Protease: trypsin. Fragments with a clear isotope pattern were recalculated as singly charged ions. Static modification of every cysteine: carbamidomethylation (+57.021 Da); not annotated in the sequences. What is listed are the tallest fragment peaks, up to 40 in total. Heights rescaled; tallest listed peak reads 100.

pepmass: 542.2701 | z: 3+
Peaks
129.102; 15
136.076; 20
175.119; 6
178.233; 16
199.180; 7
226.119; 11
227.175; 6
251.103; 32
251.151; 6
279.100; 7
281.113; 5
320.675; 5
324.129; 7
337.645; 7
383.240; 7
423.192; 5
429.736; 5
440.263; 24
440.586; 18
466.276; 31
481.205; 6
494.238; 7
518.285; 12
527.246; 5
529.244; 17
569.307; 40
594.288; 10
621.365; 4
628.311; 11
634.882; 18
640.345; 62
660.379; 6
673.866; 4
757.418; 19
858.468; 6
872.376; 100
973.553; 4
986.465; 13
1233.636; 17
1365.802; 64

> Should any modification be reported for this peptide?
Nope.

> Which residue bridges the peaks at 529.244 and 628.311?
It works out to 99.067, which fits valine (V) (residue mass 99.068).

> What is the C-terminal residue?
It is lysine (K).

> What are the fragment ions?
[(129.102, "y1-H2O"), (136.076, "imm(Y)"), (251.103, "a2"), (251.151, "IH internal"), (279.100, "b2"), (320.675, "y6 2+"), (324.129, "EGH internal"), (383.240, "y3"), (440.263, "y4"), (481.205, "HVED internal"), (529.244, "b4"), (569.307, "y5"), (628.311, "b5"), (640.345, "y6"), (673.866, "y12 2+"), (872.376, "b7"), (1233.636, "y11")]

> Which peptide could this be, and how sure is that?
DYIHVEDLAEGHVK [very high, 99%]

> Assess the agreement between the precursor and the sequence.
Calculated m/z 542.2704 implies an error of -0.5 ppm.

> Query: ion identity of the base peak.
The peak at m/z 872.376 is b7: the first 7 residues (DYIHVED), charge 1+.